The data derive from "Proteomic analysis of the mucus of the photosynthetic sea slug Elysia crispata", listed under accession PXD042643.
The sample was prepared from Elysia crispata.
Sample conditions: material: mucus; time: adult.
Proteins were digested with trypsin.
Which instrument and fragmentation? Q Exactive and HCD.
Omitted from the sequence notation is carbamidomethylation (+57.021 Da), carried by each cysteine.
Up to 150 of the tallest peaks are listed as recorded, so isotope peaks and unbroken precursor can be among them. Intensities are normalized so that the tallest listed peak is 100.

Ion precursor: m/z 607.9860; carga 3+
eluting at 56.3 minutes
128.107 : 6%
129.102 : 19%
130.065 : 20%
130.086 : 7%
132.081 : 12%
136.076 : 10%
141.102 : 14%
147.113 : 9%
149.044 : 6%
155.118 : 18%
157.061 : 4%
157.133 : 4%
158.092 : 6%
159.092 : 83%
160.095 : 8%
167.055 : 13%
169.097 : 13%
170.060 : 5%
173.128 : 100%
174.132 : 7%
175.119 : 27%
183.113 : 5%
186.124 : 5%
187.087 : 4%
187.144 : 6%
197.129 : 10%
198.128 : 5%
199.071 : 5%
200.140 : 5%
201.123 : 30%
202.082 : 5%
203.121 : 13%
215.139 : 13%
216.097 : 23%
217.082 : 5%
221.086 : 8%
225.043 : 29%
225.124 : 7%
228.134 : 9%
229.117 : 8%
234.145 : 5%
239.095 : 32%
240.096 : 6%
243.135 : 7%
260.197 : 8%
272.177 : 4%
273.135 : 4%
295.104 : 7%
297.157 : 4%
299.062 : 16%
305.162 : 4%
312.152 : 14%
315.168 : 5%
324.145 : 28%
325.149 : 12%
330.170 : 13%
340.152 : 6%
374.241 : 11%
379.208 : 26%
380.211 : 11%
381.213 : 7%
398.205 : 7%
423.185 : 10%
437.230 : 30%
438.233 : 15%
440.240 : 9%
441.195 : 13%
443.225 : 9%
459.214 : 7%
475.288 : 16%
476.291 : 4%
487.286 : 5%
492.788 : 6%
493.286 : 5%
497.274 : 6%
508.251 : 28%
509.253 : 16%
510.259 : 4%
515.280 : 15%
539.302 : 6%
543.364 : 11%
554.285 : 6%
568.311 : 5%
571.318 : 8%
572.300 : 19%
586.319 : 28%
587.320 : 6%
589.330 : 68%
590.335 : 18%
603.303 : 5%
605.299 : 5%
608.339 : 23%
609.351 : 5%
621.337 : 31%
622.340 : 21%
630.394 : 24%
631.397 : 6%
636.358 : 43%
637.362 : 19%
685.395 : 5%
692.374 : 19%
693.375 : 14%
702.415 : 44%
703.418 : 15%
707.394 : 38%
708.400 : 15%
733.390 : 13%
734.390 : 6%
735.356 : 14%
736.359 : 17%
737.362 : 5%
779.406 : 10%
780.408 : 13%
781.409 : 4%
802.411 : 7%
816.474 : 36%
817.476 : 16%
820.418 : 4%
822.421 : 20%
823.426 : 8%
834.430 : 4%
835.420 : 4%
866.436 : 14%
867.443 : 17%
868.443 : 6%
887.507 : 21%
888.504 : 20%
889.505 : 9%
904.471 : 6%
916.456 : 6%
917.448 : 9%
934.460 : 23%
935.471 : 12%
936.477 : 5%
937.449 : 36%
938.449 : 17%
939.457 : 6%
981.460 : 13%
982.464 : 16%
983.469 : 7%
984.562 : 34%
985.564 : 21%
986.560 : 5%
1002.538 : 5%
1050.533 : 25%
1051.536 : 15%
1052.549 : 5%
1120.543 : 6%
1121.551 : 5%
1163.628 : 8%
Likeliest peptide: KGETVAFSNWINTNLK (prob. 99%)
Modifications: none; Elemental formula: C82H128N22O25; Precursor error: -3.2 ppm; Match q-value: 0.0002; Protein: Fimbrin (RRG08_033962, A0AAE0YRL4); Residues the ladder does not order: K1-G2, T4-V5
Ion assignments: 129.102 (y1-H2O+) | 130.086 (y1-NH3+) | 147.113 (y1+) | 159.092 (imm W) | 160.095 (imm W 13C) | 169.097 (b2-NH3+) | 186.124 (b2+) | 260.197 (y2+) | 297.157 (b3-H2O+) | 315.168 (b3+) | 374.241 (y3+) | 398.205 (b4-H2O+) | 443.225 (int. INTN) | 475.288 (y4+) | 476.291 (y4+ 13C) | 487.286 (a5+) | 497.274 (b5-H2O+) | 515.280 (b5+) | 568.311 (b6-H2O+) | 571.318 (y5-H2O+) | 572.300 (y5-NH3+) | 586.319 (b6+) | 587.320 (b6+ 13C) | 589.330 (y5+) | 590.335 (y5+ 13C) | 685.395 (y6-NH3+) | 702.415 (y6+) | 703.418 (y6+ 13C) | 733.390 (b7+) | 734.390 (b7+ 13C) | 802.411 (b8-H2O+) | 820.418 (b8+) | 916.456 (b9-H2O+) | 917.448 (b9-NH3+) | 934.460 (b9+) | 935.471 (b9+ 13C) | 936.477 (b9+ 13C2) | 1002.538 (y8+) | 1120.543 (b10+) | 1121.551 (b10+ 13C)